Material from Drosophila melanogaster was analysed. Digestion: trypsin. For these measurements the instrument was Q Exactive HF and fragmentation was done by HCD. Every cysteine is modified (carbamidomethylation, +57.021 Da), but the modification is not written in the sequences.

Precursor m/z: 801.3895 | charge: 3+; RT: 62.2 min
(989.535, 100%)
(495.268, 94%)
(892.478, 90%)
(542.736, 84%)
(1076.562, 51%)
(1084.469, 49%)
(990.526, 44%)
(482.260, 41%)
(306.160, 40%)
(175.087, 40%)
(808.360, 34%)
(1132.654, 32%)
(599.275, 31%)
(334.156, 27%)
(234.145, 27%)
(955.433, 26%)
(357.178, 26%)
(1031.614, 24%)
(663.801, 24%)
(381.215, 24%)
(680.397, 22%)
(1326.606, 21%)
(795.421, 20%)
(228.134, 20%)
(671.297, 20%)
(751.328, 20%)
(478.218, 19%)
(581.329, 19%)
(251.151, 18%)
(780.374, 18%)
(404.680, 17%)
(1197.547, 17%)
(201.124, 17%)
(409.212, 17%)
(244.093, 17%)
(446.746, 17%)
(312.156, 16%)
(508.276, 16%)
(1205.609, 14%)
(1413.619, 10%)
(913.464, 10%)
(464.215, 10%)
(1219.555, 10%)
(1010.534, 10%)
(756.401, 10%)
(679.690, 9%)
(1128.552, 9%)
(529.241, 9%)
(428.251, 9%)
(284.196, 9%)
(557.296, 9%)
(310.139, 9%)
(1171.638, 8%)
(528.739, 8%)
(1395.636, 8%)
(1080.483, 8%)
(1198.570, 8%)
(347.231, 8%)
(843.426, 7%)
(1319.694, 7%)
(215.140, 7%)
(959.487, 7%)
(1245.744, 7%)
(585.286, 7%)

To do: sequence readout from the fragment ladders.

The precursor at m/z 801.3895 with charge 3+ has a neutral mass of 2401.147 Da.

y ladder as read from the C-terminus, with water plus a proton (19.018) as the base:
y2 234.145: +215.127 = maybe K + S; order not shown
y3 381.215: +147.070 = F
y4 482.260: +101.045 = T
y5 581.329: +99.069 = V
y6 680.397: +99.068 = V
y7 795.421: +115.024 = D
y8 892.478: +97.057 = P
y9 989.535: +97.057 = P
y10 1076.562: +87.027 = S
y11 1205.609: +129.047 = E
End of the y ladder to MH+: 1196.54 = a stretch that the mass alone does not identify

b ladder, starting at 1.007 for a proton, read from the N-terminus:
b2 334.156: +333.149 = maybe F + W; order not shown
b? 671.297: +337.141 = a stretch that the mass alone does not identify
b? 808.360: +137.063 = H
b? 955.433: +147.073 = F
b? 1084.469: +129.036 = E
b? 1197.547: +113.078 = L/I
b? 1326.606: +129.059 = E
b? 1413.619: +87.013 = S

Sequence with mass gaps: {333.149}{337.141}HFELESPPDVVTF{215.127}. I and L are not distinguished.

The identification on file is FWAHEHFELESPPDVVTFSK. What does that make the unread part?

FW weighs 333.148, for the gap of 333.149.
AHE weighs 337.139, for the gap of 337.141.
SK weighs 215.127, for the gap of 215.127.
Total: 2401.138 Da calculated, 2401.147 Da from the precursor.

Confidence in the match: 99%
Identified fragments:
- internal VT, 201.124
- y2, 234.145
- a2, 306.160
- internal PPD, 310.139
- internal PDV, 312.156
- b2, 334.156
- y3, 381.215
- b6++, 404.680
- internal PPDV, 409.212
- y8++, 446.746
- b7++, 478.218
- y4, 482.260
- y9++, 495.268
- internal PPDVV, 508.276
- b8++, 542.736
- y5, 581.329
- b9++, 599.275
- b10++, 663.801
- b5, 671.297
- y6, 680.397
- y7, 795.421
- b6, 808.360
- y8, 892.478
- b7, 955.433
- y9, 989.535
- y10, 1076.562
- b8, 1084.469
- b9, 1197.547
- y11, 1205.609
- b10, 1326.606
- b11, 1413.619